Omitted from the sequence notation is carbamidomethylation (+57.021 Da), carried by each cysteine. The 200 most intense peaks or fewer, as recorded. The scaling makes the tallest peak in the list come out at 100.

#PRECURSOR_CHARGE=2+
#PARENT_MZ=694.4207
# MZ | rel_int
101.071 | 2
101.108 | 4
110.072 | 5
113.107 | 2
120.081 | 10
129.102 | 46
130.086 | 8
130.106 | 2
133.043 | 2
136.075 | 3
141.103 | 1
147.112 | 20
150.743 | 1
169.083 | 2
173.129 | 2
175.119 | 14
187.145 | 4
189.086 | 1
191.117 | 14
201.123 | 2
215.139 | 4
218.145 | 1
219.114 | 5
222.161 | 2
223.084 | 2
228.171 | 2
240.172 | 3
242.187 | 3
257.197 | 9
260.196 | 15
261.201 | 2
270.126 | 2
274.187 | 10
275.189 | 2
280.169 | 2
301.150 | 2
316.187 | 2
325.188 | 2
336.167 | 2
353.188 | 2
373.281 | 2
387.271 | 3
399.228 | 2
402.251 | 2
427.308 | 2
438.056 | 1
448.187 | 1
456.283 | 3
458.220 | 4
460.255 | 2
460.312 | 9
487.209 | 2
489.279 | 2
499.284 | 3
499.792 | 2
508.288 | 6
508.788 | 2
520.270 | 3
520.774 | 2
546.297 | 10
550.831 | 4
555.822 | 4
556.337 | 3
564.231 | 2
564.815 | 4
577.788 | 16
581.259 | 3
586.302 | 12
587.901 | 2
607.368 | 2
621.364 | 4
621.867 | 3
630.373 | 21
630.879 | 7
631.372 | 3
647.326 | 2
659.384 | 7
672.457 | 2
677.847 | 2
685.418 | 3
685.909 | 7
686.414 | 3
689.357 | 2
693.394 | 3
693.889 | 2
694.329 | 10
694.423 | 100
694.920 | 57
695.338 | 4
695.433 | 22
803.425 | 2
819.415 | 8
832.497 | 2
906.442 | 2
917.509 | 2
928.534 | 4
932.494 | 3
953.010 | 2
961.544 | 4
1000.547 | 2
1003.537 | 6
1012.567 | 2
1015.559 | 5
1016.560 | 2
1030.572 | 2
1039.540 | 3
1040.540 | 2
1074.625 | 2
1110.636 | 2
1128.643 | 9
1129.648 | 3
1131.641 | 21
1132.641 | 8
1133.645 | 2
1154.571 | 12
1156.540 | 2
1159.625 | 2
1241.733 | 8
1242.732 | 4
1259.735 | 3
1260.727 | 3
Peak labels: 147.112 = y1, 260.196 = y2, 373.281 = y3, 460.312 = y4, 672.457 = y6, 832.497 = y7, 961.544 = y8, 1074.625 = y9, 1131.641 = y10, 1259.735 = y11, 630.373 = y11^2+, 257.197 = b2, 427.308 = b4, 556.337 = b5, 928.534 = b8, 1015.559 = b9, 508.288 = b9^2+, 1128.643 = b10, 564.815 = b10^2+, 1241.733 = b11, 621.364 = b11^2+, 129.102 = y1-H2O, 130.086 = y1-NH3, 242.187 = y2-H2O, 240.172 = b2-NH3, 499.284 = b9-H2O^2+, 1110.636 = b10-H2O, 555.822 = b10-H2O^2+, 101.108 = a1, 685.418 = precursor-H2O^2+, 685.909 = precursor-NH3^2+, 694.423 = precursor^2+, 133.043 = Imm-C(cam), 130.106 = y1-H2O isotope, 261.201 = y2 isotope, 499.792 = b9-H2O^2+ isotope, 508.788 = b9^2+ isotope, 621.867 = b11^2+ isotope, 630.879 = y11^2+ isotope, 631.372 = y11^2+ 2nd isotope, 686.414 = precursor-NH3^2+ isotope, 694.920 = precursor^2+ isotope, 695.433 = precursor^2+ 2nd isotope, 1016.560 = b9 isotope, 1129.648 = b10 isotope, 1132.641 = y10 isotope, 1133.645 = y10 2nd isotope, 1242.732 = b11 isotope, 1260.727 = y11 isotope
Suggested sequence: KKGLECLVSILK - almost certain
Molecular formula: C62H114N16O17S
Calculated monoisotopic mass: 1386.8269 Da
Precursor mass error: -0.0 ppm
Matched intensity: 64%
Observed mass: 1386.827 Da
Order taken from the database: L7-V8

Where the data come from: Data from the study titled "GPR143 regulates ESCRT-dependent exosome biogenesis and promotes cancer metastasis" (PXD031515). Sample from Homo sapiens. Instrument = Q Exactive.